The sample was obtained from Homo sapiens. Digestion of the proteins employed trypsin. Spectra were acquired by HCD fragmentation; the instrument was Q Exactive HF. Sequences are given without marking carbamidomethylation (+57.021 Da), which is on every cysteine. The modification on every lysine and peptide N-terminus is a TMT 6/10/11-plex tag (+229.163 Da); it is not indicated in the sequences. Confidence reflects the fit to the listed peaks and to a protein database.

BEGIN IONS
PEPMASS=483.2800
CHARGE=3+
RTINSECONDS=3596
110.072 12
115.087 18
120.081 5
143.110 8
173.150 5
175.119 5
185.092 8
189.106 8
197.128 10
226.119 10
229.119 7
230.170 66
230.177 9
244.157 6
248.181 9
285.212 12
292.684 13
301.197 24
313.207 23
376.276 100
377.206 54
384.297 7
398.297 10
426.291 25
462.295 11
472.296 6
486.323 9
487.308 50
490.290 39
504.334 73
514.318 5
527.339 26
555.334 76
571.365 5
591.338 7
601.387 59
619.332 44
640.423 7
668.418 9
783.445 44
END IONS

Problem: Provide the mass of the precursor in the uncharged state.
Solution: Result 1446.818 Da; calc: (m/z − 1.00728) × 3.

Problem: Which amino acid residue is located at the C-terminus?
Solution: That is lysine (K).

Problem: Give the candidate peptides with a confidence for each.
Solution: M[Oxidation]LEIDPQK
Confidence: 99%

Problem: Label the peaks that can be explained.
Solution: 376.276 y1, 555.334 b3-64, 504.334 y2, 230.170 intact tag, 601.387 y3, 377.206 b1, 487.308 y2-17, 619.332 b3, 783.445 b5-64, 490.290 b2, 426.291 b2-64, 301.197 y3^2, 292.684 y3-17^2, 462.295 a2, 226.119 int(PQ), 668.418 b4-64, 486.323 y2-18, 591.338 a3, 229.119 int(ID), 244.157 y2-17^2

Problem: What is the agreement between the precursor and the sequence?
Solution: Computed m/z 483.2792, giving +1.6 ppm error.

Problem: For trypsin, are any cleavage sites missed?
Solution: Missed sites: 0.

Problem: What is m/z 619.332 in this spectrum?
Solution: The identity of the m/z 619.332 peak is b3: the first 3 residues (MLE), charge 1+.